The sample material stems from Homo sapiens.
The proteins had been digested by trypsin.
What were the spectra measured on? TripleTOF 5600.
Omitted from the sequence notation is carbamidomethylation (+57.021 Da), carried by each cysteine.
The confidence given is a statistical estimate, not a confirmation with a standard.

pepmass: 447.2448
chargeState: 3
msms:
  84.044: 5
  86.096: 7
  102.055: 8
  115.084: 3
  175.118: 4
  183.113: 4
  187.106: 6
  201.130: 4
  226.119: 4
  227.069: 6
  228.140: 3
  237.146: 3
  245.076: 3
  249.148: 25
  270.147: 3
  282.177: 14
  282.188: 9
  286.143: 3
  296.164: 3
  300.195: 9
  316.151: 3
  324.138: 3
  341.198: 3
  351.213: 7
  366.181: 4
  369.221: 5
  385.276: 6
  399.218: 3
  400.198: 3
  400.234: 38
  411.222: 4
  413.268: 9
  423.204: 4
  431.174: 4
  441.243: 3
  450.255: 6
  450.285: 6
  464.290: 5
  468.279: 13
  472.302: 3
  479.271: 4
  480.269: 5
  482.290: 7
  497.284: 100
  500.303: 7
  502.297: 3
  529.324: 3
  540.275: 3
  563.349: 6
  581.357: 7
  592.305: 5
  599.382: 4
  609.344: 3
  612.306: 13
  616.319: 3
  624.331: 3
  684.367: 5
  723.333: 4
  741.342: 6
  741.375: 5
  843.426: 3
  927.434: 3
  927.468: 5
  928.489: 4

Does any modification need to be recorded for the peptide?
No, nothing to report.

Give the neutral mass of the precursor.
It is 1338.713 Da, since (m/z − 1.00728) × 3 gives that value.

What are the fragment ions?
175.118 -> y1 +R, 400.234 -> y3 +PQ, 497.284 -> y4 +P, 249.148 -> y4++, 612.306 -> y5 +D, 741.342 -> y6 +E, 927.468 -> y8 +SV, 300.195 -> b3 +LSV, 413.268 -> b4 +I, 500.303 -> b5 +S, 599.382 -> b6 +V, 479.271 -> y4-H2O, 723.333 -> y6-H2O, 183.113 -> b2-H2O, 282.177 -> b3-H2O, 482.290 -> b5-H2O, 581.357 -> b6-H2O, 441.243 -> precursor-H2O+++, 226.119 -> int(PQ), 245.076 -> int(ED), 316.151 -> int(SVE), 84.044 -> immonium E-H2O, 86.096 -> immonium L/I, 102.055 -> immonium E

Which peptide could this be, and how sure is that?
{"LSVISVEDPPQR": "99%"}